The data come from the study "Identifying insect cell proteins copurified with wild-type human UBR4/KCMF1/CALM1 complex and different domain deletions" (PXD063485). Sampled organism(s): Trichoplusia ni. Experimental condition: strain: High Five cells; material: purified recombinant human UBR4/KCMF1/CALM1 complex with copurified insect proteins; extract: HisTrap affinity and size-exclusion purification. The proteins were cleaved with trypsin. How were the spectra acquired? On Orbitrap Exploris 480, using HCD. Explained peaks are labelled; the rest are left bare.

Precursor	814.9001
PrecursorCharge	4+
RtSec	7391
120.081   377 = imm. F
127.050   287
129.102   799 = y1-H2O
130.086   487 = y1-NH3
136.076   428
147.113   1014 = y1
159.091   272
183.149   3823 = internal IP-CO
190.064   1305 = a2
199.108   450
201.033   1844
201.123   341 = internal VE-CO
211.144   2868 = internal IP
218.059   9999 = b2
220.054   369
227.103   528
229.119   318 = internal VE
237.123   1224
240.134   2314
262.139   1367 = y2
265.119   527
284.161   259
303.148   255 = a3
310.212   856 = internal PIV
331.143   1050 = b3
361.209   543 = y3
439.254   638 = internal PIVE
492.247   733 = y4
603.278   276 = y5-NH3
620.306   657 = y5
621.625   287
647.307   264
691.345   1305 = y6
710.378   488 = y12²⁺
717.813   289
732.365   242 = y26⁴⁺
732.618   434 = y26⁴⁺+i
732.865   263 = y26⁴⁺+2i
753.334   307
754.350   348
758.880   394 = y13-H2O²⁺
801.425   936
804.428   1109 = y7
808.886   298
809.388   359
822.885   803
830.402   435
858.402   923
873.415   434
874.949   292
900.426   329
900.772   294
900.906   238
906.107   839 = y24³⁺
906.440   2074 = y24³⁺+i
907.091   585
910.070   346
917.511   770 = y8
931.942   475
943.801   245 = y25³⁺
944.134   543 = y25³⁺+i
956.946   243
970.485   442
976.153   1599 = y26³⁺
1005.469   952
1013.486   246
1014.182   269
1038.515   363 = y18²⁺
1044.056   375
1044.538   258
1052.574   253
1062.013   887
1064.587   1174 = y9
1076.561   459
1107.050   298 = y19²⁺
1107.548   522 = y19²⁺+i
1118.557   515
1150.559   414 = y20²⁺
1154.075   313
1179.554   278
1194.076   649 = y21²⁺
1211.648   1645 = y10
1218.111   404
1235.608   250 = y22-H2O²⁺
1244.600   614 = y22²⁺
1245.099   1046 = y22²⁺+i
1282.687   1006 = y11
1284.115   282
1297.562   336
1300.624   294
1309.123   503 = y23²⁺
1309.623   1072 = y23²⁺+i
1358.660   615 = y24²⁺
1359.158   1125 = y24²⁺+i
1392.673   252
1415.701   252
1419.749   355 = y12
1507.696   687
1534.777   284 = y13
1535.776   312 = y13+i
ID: GC[Carbamidomethyl]IPIVETSSHDNVNVDHAFFLLAQMVDK
Confidence: near certain
PTMs: carbamidomethylation on C2 | Theoretical neutral mass: 3255.5693 Da | Bonds covered: 23 of 28 | From protein: Rho GTPase-activating protein 190 isoform X1 (LOC113498072, A0A7E5VZJ4) | Location: 222-250 | Organism: Trichoplusia ni | Observed mass: 3255.571 Da | Stretches of unproven order: G1-C2, D12-V16